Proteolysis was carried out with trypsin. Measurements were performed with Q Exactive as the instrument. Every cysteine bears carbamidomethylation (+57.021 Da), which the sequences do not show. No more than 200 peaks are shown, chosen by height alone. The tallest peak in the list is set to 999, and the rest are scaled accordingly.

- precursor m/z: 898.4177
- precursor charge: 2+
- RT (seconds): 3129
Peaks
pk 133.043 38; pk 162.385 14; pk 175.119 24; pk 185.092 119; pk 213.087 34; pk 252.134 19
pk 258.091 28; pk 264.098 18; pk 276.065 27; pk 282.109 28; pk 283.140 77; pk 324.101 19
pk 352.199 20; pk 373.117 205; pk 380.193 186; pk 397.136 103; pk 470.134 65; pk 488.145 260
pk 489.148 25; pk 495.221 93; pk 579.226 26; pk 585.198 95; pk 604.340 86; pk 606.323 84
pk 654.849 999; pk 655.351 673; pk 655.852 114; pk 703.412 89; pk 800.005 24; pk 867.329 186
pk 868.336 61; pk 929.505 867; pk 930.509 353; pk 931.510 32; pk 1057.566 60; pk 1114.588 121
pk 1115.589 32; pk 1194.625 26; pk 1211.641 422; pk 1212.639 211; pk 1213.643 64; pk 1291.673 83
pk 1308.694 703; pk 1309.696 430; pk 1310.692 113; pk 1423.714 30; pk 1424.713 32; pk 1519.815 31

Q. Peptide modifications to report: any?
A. No, none to report.

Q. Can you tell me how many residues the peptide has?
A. 16 residues in total.

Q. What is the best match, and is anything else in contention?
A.
* DPCDPPGQPEVTNITR, very high

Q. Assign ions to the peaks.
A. 133.043 -> imm C(cam); 175.119 -> y1; 185.092 -> a2; 213.087 -> b2; 252.134 -> internal PPG; 258.091 -> internal PC; 276.065 -> internal CD; 283.140 -> internal PGQ; 373.117 -> b3; 380.193 -> internal PPGQ; 470.134 -> b4-H2O; 488.145 -> b4; 489.148 -> b4 iso1; 585.198 -> b5; 604.340 -> y5; 606.323 -> y11++; 654.849 -> y12++; 655.351 -> y12++ iso1; 655.852 -> y12++ iso2; 703.412 -> y6; 867.329 -> b8; 868.336 -> b8 iso1; 929.505 -> y8; 930.509 -> y8 iso1; 931.510 -> y8 iso2; 1057.566 -> y9; 1114.588 -> y10; 1115.589 -> y10 iso1; 1211.641 -> y11; 1212.639 -> y11 iso1; 1213.643 -> y11 iso2; 1291.673 -> y12-NH3; 1308.694 -> y12; 1309.696 -> y12 iso1; 1310.692 -> y12 iso2; 1423.714 -> y13; 1424.713 -> y13 iso1

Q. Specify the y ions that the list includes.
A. y1, y5, y6, y8, y9, y10, y11, y12 and y13.